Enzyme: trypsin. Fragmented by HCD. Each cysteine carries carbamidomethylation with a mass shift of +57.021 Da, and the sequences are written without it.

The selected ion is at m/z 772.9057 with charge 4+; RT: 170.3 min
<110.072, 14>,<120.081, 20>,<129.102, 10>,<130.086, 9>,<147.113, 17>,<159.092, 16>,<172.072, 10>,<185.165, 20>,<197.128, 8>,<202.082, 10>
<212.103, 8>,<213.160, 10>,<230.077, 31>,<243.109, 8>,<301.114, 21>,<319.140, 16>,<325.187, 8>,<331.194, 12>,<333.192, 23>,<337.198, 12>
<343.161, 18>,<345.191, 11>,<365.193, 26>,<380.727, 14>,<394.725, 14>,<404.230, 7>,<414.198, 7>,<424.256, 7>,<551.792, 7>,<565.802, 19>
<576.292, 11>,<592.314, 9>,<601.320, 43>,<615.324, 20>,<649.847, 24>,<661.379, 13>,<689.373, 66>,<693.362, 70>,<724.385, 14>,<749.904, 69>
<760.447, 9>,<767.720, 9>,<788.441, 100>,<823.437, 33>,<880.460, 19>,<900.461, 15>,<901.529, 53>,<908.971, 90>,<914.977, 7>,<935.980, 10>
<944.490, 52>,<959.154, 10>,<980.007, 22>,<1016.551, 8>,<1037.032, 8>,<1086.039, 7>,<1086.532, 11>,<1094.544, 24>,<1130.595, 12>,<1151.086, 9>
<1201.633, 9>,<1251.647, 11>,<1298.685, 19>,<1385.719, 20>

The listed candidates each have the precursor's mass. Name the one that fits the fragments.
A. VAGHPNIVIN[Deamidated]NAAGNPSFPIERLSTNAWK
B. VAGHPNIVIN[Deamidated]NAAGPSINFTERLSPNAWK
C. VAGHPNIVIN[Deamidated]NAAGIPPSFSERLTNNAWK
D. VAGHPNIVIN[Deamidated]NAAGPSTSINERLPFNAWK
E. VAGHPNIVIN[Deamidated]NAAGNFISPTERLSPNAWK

Answer: E, VAGHPNIVIN[Deamidated]NAAGNFISPTERLSPNAWK. The number of matched b and y ions is 24 for A, 24 for B, 24 for C, 23 for D and 30 for E.

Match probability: 0.95
Fragment annotation: H immonium = 110.07, F immonium = 120.08, y1-H2O = 129.10, y1-NH3 = 130.09, y1 = 147.11, W immonium = 159.09, internal GN = 172.07, internal IV-CO = 185.17, internal N[Deamidated]N-CO = 202.08, internal PN = 212.10, internal IV = 213.16, internal N[Deamidated]N = 230.08, internal AGN = 243.11, internal N[Deamidated]NA = 301.11, internal GNF = 319.14, internal PNI = 325.19, y2 = 333.19, a4 = 337.20, internal IN[Deamidated]N = 343.16, b7^2 = 345.19, b4 = 365.19, b8^2 = 394.73, y3 = 404.23, internal IN[Deamidated]NA = 414.20, internal PNIV = 424.26, b11^2 = 565.80, b6 = 576.29, b12-H2O^2 = 592.31, b12^2 = 601.32, y5 = 615.32, y11^2 = 649.85, a7 = 661.38, b7 = 689.37, y12^2 = 693.36, y13^2 = 749.90, a8 = 760.45, y21^3 = 767.72, b8 = 788.44, y14^2 = 823.44, y15^2 = 880.46, y16-NH3^2 = 900.46, b9 = 901.53, y16^2 = 908.97, b19-NH3^2 = 935.98, b19^2 = 944.49, y18^2 = 980.01, b10 = 1016.55, y19^2 = 1037.03, y20-NH3^2 = 1086.04, y20-NH3^2 isotope = 1086.53, y20^2 = 1094.54, b11 = 1130.60, y21^2 = 1151.09, b12 = 1201.63, y11 = 1298.69, y12 = 1385.72